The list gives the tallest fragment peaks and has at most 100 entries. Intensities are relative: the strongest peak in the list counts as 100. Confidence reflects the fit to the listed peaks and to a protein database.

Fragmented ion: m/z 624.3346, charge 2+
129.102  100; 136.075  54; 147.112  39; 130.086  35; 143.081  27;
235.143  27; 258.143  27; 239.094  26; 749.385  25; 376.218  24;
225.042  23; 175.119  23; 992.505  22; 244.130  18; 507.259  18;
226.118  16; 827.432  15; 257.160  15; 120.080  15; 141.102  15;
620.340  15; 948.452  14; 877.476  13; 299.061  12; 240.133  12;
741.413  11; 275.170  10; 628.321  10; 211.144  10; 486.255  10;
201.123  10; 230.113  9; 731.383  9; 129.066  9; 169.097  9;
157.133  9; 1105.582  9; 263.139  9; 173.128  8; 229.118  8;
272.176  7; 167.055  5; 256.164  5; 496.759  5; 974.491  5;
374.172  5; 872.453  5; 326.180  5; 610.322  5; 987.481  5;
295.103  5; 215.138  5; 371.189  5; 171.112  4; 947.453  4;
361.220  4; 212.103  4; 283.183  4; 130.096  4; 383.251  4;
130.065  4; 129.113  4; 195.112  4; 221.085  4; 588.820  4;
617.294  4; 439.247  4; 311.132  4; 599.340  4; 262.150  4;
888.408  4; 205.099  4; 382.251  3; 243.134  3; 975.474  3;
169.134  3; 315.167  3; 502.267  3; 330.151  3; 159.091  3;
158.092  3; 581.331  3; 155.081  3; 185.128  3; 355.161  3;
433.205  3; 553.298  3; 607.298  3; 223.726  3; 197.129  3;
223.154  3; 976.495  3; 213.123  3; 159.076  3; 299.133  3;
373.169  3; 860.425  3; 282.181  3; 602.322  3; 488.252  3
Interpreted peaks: 147.11 y(1), 275.17 y(2), 376.22 y(3), 507.26 y(4), 620.34 y(5), 749.39 y(6), 877.48 y(7), 439.25 y(7)++, 992.51 y(8), 496.76 y(8)++, 1105.58 y(9), 553.30 y(9)++, 588.82 y(10)++, 143.08 b(2), 256.16 b(3), 371.19 b(4), 628.32 b(6), 741.41 b(7), 872.45 b(8), 129.10 y(1)-H2O, 130.09 y(1)-NH3, 257.16 y(2)-H2O, 258.14 y(2)-NH3, 974.49 y(8)-H2O, 975.47 y(8)-NH3, 610.32 b(6)-H2O, 355.16 int DKE-H2O, 373.17 int DKE, 374.17 int ELM, 486.26 int LDKE, 502.27 int KELM
Peptide call: AALDKELMTQK, 99%
Formula: C53H94N14O18S; Calculated mass: 1246.6591 Da; Bond coverage: 10 of 10; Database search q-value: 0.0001; Protein: Rootletin (Crocc, Q8CJ40); Residues: 963-973; Protein's organism: Mus musculus; Neutral mass: 1246.655 Da; Order not shown by the fragments: none

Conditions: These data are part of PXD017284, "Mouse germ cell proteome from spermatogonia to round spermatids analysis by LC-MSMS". Species of origin: Mus musculus. enzyme=trypsin. The measurements used Q Exactive HF as the mass spectrometer and HCD for fragmentation.